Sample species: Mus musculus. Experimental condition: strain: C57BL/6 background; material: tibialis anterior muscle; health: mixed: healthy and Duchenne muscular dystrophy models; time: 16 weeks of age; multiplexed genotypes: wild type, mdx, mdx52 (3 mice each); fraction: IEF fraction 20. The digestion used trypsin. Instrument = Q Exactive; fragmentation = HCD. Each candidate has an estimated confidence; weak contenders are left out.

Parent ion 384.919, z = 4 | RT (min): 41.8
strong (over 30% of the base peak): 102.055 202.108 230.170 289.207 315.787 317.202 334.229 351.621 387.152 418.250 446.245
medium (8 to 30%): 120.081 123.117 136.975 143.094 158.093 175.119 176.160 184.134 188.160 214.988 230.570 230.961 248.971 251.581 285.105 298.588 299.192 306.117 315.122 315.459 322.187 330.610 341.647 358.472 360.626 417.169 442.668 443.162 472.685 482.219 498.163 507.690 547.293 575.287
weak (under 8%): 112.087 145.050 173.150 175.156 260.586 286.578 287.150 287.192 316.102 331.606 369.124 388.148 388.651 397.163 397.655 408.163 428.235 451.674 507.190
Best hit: [+229.1629]-SEEELAEC[+57.0215]FR with a calcium ion in place of two protons (+37.947 Da) (unlocalised)
Est. probability: 90%
From protein: Troponin C, skeletal muscle (Tnnc2, P20801)
Peak labels: 175.12 y1, 322.19 y2, 482.22 y3, 360.63 y5++, 417.17 y6++, 317.20 b1, 446.25 b2, 575.29 b3, 158.09 y1-NH3, 316.10 y4-H2O++, 351.62 y5-H2O++, 408.16 y6-H2O++, 472.69 y7-H2O++, 428.24 b2-H2O, 289.21 a1, 418.25 a2, 547.29 a3, 102.06 immonium E, 112.09 immonium R-NH3, 120.08 immonium F, 230.17 whole tag